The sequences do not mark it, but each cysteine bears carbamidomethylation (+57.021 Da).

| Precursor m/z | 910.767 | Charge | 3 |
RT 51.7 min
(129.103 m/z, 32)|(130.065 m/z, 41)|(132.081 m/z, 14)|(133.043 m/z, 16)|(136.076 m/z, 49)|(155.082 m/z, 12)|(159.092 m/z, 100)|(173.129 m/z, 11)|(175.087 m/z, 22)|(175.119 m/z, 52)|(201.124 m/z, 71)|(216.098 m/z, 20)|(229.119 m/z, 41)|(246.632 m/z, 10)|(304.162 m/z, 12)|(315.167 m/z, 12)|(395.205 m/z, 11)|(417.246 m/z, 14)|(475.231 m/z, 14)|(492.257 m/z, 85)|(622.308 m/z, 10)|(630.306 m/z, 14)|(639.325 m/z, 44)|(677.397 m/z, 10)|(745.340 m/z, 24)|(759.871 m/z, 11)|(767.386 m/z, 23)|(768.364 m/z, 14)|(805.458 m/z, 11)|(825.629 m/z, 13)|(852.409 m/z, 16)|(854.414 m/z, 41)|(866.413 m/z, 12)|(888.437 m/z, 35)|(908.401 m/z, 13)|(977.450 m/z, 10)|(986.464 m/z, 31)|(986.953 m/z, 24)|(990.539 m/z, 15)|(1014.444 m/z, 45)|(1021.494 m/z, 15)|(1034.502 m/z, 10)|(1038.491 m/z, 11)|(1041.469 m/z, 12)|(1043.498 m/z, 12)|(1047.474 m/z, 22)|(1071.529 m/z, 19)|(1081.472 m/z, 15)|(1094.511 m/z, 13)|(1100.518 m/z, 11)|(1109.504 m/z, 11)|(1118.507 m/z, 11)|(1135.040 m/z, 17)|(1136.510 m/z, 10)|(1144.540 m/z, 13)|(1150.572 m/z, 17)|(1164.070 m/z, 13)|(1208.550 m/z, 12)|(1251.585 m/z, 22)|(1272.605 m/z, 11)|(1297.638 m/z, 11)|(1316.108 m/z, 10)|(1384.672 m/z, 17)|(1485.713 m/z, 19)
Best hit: VESGAW[+15.9949]IGYEHTSFCGQQFILER - 65%
Measured neutral mass: 2729.279 Da
Annotated peaks: 133.043 is imm. C(cam) | 136.076 is imm. Y | 159.092 is imm. W | 175.119 is y1 | 201.124 is a2 | 216.098 is internal SGA | 229.119 is b2 | 304.162 is y2 | 417.246 is y3 | 677.397 is y5 | 805.458 is y6 | 977.450 is y16-H2O++ | 986.464 is y16++ | 990.539 is y8 | 1135.040 is y18-H2O++ | 1150.572 is y9 | 1251.585 is y21++ | 1297.638 is y10 | 1316.108 is y22++ | 1384.672 is y11 | 1485.713 is y12

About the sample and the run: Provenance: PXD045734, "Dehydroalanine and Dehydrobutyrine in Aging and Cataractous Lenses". Sample: Homo sapiens. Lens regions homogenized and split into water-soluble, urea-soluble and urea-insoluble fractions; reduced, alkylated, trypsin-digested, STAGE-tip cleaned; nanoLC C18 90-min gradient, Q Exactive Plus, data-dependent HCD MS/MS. Conditions of this sample: material: lens fiber cells; extract: urea-insoluble fraction; lens region: inner nucleus. Enzyme used for proteolysis: trypsin. Precursor fragmentation: HCD.